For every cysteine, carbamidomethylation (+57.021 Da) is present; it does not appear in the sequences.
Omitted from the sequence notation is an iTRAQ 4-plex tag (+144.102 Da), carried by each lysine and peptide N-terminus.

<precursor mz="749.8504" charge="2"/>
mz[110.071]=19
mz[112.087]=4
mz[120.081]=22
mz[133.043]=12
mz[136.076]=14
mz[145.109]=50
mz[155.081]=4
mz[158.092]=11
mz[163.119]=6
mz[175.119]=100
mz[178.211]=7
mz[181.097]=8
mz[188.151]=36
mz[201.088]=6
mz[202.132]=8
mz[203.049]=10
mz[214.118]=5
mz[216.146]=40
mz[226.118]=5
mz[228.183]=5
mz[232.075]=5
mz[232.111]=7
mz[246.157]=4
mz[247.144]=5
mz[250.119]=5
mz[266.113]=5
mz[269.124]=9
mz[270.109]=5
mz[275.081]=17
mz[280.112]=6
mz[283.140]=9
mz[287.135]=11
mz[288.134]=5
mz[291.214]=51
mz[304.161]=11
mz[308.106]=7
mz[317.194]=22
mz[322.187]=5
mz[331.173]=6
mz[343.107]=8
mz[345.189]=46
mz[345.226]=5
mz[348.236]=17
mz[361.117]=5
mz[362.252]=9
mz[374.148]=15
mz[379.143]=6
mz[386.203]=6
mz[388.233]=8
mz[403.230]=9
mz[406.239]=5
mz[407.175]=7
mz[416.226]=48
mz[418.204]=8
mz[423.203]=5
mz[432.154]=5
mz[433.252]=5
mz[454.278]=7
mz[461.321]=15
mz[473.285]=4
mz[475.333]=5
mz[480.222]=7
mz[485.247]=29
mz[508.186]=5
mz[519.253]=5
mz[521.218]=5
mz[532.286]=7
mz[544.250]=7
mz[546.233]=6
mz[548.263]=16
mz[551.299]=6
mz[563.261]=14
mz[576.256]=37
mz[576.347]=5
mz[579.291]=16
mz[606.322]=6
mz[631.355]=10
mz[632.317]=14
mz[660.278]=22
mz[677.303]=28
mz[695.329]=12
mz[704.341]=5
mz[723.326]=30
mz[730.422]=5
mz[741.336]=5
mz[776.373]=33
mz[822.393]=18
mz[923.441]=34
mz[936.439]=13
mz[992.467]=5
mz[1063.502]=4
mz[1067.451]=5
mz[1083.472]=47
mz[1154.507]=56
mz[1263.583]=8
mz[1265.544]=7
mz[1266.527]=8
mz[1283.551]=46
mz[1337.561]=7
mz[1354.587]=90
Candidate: AEACFVNCVER
Confidence: secure, 99%
PTMs: only the fixed ones
Molecular formula: C59[13C]3H99N18[15N]O20S2
Calculated monoisotopic mass: 1497.6826 Da
Matched intensity: 65%
Cleavages seen: 10 of 10
Protein match: Mitochondrial import inner membrane translocase subunit Tim8 A (Timm8a1, Q9WVA2)
Residues: 59-69
Fragment matches: 175.119 (y1), 304.161 (y2), 403.230 (y3), 563.261 (y4), 677.303 (y5), 776.373 (y6), 923.441 (y7), 1083.472 (y8), 1154.507 (y9), 1283.551 (y10), 216.146 (b1), 345.189 (b2), 416.226 (b3), 576.256 (b4), 723.326 (b5), 822.393 (b6), 936.439 (b7), 158.092 (y1-17), 287.135 (y2-17), 386.203 (y3-17), 546.233 (y4-17), 660.278 (y5-17), 1265.544 (y10-18), 1266.527 (y10-17), 188.151 (a1), 317.194 (a2), 388.233 (a3), 548.263 (a4), 695.329 (a5), 741.336 (p-17^2), 201.088 (int(EA)), 214.118 (int(VN)), 232.075 (int(AC)), 247.144 (int(FV)), 275.081 (int(NC)), 280.112 (int(CF-28)), 308.106 (int(CF)), 343.107 (int(EAC-18)), 361.117 (int(EAC)), 374.148 (int(VNC)), 379.143 (int(ACF)), 407.175 (int(CFV)), 508.186 (int(EACF)), 521.218 (int(CFVN)), 112.087 (imm. R-17), 120.081 (imm. F), 133.043 (imm. C(cam)), 145.109 (whole tag)

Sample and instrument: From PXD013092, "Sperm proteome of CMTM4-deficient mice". The sample was sourced from Mus musculus. Conditions of this sample: material: sperm; itraq mix: Cmtm4 knockout and wild type. Proteolysis: trypsin. The peptides were measured on Q Exactive.